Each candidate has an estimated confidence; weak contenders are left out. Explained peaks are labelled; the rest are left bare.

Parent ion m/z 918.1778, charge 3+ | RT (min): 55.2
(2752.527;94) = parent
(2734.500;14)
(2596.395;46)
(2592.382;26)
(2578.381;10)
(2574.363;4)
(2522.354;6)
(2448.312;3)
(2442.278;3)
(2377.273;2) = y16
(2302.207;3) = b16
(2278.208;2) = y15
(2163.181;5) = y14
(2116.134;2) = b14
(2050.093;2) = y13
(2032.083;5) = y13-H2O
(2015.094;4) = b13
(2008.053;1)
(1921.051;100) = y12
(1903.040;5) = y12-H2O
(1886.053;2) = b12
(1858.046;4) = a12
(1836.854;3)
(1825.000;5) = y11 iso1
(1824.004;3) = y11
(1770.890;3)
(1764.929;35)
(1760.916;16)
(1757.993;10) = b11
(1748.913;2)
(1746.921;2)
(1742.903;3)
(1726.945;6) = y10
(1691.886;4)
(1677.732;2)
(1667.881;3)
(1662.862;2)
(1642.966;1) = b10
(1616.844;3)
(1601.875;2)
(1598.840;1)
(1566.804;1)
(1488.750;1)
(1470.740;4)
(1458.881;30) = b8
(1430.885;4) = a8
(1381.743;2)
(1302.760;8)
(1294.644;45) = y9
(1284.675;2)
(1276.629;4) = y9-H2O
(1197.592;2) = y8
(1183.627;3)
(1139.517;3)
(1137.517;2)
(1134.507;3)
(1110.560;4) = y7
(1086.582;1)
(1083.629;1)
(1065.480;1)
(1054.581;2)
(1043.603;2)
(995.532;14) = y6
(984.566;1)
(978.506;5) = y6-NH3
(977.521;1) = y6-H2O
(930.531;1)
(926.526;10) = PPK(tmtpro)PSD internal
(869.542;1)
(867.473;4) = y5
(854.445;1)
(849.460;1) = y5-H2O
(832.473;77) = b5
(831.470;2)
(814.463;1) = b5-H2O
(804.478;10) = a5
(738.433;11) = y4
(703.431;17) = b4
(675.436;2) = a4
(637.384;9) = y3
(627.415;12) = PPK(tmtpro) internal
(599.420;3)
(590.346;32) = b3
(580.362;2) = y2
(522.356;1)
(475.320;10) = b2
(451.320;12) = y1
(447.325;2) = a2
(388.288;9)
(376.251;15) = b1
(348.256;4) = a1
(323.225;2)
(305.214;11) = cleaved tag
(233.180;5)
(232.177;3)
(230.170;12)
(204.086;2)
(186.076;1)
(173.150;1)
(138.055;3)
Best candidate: (tmtpro)-AVDLEPPK(tmtpro)PSDQETGEK(tmtpro) (prob. 99%)
Chemical formula: C102[13C]21H201N23[15N]6O40; Error: +0.1 ppm; Intensity explained: 68%; Backbone bonds with an ion: 16 of 16; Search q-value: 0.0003; Precursor neutral mass: 2751.512 Da; Residues the ladder does not order: none

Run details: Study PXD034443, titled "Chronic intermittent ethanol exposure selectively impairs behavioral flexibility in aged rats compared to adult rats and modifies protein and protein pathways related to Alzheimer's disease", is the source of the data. Sampled organism(s): Rattus norvegicus. The sample: material: hippocampus; time: young adult (8 weeks old at start); tmt mix: ethanol gavage and water gavage rats; fraction: 20. The peptides come from proteins digested with trypsin. Recorded on Q Exactive HF.